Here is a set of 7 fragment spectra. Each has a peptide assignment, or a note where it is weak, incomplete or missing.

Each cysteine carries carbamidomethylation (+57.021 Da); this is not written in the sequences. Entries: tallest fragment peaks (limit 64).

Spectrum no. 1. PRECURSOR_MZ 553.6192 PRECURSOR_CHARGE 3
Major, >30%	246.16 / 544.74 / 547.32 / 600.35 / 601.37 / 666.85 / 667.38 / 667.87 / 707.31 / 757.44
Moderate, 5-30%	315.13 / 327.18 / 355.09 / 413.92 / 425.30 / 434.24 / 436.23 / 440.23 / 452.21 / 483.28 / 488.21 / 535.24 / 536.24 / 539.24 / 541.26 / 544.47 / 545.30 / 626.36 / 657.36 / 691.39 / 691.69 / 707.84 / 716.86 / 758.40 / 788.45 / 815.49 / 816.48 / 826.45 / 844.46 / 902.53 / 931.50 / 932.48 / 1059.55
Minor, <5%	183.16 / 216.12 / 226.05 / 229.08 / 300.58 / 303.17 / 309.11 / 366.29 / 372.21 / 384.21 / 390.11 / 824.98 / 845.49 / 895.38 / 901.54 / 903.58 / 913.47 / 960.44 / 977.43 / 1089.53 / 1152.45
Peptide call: TN[Ammonia-loss]KGELMSSKPQEVK
Probability correct: 70%
Runners-up: something unlisted [30%]
Neutral mass: 1657.836 Da
Identified fragments: 246.16 -> y2; 309.11 -> b3-H2O; 327.18 -> b3; 366.29 -> b4-H2O; 384.21 -> b4; 600.35 -> y5; 601.37 -> y5+i; 626.36 -> b6; 666.85 -> y12^2; 707.31 -> b13^2; 815.49 -> y7; 816.48 -> y7+i; 826.45 -> b8-H2O; 844.46 -> b8; 845.49 -> b8+i; 902.53 -> y8; 903.58 -> y8+i; 913.47 -> b9-H2O; 931.50 -> b9; 932.48 -> b9+i; 1059.55 -> b10

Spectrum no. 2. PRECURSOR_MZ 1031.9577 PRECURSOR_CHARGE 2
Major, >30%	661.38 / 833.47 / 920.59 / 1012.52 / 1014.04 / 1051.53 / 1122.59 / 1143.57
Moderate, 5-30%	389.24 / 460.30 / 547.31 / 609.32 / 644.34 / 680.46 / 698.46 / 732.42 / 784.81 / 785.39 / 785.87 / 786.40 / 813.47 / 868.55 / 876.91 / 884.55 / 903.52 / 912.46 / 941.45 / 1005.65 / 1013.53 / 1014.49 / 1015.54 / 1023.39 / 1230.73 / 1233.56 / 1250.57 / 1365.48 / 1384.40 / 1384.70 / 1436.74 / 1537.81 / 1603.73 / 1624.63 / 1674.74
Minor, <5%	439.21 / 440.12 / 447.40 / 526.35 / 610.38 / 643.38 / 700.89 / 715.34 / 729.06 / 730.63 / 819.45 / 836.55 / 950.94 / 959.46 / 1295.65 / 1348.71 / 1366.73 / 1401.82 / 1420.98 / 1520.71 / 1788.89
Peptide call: not identified
Neutral mass: 2061.901 Da

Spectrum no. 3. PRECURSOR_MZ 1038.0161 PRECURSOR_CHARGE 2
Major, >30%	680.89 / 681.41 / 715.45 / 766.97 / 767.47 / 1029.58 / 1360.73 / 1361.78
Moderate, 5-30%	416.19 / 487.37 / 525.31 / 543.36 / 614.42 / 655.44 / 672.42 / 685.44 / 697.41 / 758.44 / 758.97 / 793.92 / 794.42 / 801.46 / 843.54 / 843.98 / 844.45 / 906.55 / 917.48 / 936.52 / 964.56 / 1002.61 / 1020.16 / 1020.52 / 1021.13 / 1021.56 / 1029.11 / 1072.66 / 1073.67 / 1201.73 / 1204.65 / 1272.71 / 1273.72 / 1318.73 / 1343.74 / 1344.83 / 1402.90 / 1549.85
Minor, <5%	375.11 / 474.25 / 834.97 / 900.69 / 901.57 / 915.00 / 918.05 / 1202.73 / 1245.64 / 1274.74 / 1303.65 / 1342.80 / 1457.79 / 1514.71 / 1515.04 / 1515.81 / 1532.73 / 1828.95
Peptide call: KIVSDGN[Deamidated]GMNAWVAWRNR
Probability correct: 90%
Intensity explained: 54%
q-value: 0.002
Taxon: Gallus gallus
Neutral mass: 2074.018 Da
Order not fixed by the main ion series: K1-I2, V3-D5, G6-N7, M9-W12, V13-R18
Identified fragments: 525.31 -> b5-H2O; 543.36 -> b5; 614.42 -> y4-NH3; 680.89 -> y11^2; 685.44 -> y5-NH3; 697.41 -> b7-H2O; 715.45 -> b7; 766.97 -> y13^2; 801.46 -> y6; 917.48 -> y16^2; 1029.11 -> p-H2O^2; 1303.65 -> y10; 1342.80 -> y11-H2O; 1343.74 -> y11-NH3; 1344.83 -> y11-NH3+i; 1360.73 -> y11; 1361.78 -> y11+i; 1457.79 -> y12-H2O; 1514.71 -> y13-H2O; 1532.73 -> y13

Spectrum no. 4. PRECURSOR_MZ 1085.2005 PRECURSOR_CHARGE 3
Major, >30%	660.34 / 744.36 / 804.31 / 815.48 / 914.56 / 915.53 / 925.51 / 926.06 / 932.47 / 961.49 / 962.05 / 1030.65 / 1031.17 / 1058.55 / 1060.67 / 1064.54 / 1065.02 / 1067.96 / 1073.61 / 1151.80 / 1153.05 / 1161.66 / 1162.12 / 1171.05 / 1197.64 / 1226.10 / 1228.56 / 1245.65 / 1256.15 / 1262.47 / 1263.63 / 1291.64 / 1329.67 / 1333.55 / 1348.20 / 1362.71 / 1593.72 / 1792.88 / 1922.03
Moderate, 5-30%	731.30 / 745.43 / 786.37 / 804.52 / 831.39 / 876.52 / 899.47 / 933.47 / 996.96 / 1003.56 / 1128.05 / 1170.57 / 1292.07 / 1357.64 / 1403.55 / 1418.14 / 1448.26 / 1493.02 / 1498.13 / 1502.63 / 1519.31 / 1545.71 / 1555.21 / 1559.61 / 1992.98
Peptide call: [Carbamyl]-GAVASLMAAVSTLLQHAGAGAAGDGTGAGSGAGEQAK
Probability correct: 35%
Runners-up: something unlisted [65%]
Neutral mass: 3252.580 Da
Identified fragments: 660.34 -> y7; 731.30 -> y18^2; 744.36 -> b8; 745.43 -> b8+i; 786.37 -> y9-H2O or y20-H2O^2; 804.31 -> y9; 815.48 -> b9; 899.47 -> y22^2; 914.56 -> b10; 915.53 -> b10+i; 925.51 -> b20^2; 932.47 -> y11; 933.47 -> y11+i; 961.49 -> b21^2; 996.96 -> b22^2; 1161.66 -> b26^2; 1171.05 -> y27^2; 1197.64 -> b13-H2O; 1226.10 -> b28^2; 1262.47 -> y15; 1333.55 -> y16; 1545.71 -> b36-NH3^2 or b36-H2O^2; 1593.72 -> b16; 1792.88 -> b19

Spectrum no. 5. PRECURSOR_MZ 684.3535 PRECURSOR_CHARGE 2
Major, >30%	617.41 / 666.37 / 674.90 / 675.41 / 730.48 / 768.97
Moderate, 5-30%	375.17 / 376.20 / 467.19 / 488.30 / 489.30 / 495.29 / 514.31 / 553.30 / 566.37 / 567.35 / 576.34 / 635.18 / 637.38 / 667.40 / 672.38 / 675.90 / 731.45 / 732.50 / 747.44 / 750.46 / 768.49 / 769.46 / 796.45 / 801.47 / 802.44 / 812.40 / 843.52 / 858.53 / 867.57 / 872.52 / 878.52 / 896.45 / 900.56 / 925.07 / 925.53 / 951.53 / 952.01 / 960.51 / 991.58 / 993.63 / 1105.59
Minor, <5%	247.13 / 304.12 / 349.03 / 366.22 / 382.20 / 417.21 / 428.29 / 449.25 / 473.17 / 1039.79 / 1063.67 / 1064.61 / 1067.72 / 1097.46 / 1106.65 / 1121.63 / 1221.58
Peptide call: YAFLANAQ[Deamidated]LAER
Probability correct: 90%
Intensity explained: 24%
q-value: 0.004
Taxon: Acidithiobacillus caldus
Neutral mass: 1366.692 Da
Order not fixed by the main ion series: Y1-A2, N6-A7, E11-R12
Identified fragments: 304.12 -> y2; 375.17 -> y3; 382.20 -> b3; 428.29 -> y8-H2O^2; 467.19 -> a4; 488.30 -> y4; 495.29 -> b4; 566.37 -> b5; 567.35 -> y10^2; 617.41 -> y5; 675.41 -> p-H2O^2; 993.63 -> b9

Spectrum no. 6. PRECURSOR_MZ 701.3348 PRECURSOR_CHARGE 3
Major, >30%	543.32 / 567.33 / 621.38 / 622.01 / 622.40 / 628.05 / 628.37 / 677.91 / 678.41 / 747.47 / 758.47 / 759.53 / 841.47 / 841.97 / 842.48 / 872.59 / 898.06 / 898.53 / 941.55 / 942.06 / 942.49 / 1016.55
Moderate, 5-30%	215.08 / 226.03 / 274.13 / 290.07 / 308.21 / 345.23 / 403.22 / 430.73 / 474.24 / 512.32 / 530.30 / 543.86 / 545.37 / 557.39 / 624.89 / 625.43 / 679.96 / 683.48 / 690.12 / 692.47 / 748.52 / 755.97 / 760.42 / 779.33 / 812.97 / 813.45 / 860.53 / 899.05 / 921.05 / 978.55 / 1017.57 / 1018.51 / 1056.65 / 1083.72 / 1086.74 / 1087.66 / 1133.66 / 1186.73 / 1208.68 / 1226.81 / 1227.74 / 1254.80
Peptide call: FLDDHPQYPQLSDADIAR with an M+1 precursor
Probability correct: 50%
Runners-up: FLDDHPQYPQ[Deamidated]LSDADIAR [20%]; FLDDHPQ[Deamidated]YPQLSDADIAR [20%]
Taxon: Acidithiobacillus caldus
Neutral mass: 2100.983 Da (M+1 peak)
Identified fragments under the best match: 430.73 -> y8^2; 474.24 -> y4 or b4-NH3; 543.32 -> y10^2; 545.37 -> y5; 557.39 -> b9^2; 621.38 -> b10^2; 624.89 -> y11^2; 628.37 -> b5; 677.91 -> b11^2; 679.96 -> y12-H2O^2; 747.47 -> y7; 748.52 -> y7+i; 779.33 -> b13^2; 860.53 -> y8; 921.05 -> y16^2; 1016.55 -> b8; 1017.57 -> b8+i

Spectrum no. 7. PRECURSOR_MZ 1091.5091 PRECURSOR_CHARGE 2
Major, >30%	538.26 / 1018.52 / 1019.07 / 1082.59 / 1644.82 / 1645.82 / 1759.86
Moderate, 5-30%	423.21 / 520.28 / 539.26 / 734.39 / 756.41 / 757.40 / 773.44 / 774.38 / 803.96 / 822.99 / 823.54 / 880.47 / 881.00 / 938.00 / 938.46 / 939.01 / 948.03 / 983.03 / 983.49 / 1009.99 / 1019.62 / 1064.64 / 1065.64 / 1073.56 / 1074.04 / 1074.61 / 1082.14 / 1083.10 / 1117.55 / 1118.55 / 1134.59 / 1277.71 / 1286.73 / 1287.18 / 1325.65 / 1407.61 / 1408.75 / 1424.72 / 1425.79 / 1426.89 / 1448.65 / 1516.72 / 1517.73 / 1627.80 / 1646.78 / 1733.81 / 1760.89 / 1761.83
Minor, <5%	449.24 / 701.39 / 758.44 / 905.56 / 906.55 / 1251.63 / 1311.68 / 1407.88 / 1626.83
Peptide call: HGLDN[Deamidated]YRGYSLGNWVCAAK
Probability correct: 99%
Intensity explained: 50%
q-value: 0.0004
Taxon: Gallus gallus
Neutral mass: 2181.004 Da
Order not fixed by the main ion series: H1-L3, G8-S10, G12-N13, W14-V15, C16-A17, A18-K19
Identified fragments: 423.21 -> b4; 449.24 -> y4; 520.28 -> b5-H2O; 538.26 -> b5; 539.26 -> b5+i; 701.39 -> b6; 734.39 -> y6; 822.99 -> y14^2; 880.47 -> y15^2; 905.56 -> y8; 938.00 -> y16^2; 983.03 -> b17^2; 1018.52 -> y9; 1082.59 -> p-H2O^2; 1251.63 -> y11-NH3; 1277.71 -> b11; 1325.65 -> y12; 1448.65 -> b13; 1626.83 -> y14-H2O; 1627.80 -> y14-NH3; 1644.82 -> y14; 1645.82 -> y14+i; 1733.81 -> b15; 1759.86 -> y15; 1760.89 -> y15+i

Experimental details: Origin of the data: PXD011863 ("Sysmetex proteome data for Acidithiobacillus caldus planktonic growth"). The sample derives from Acidithiobacillus caldus. Cleaved with trypsin. What were the spectra measured on? LTQ Orbitrap Elite. The fragment scans are low resolution (about ±0.5 m/z).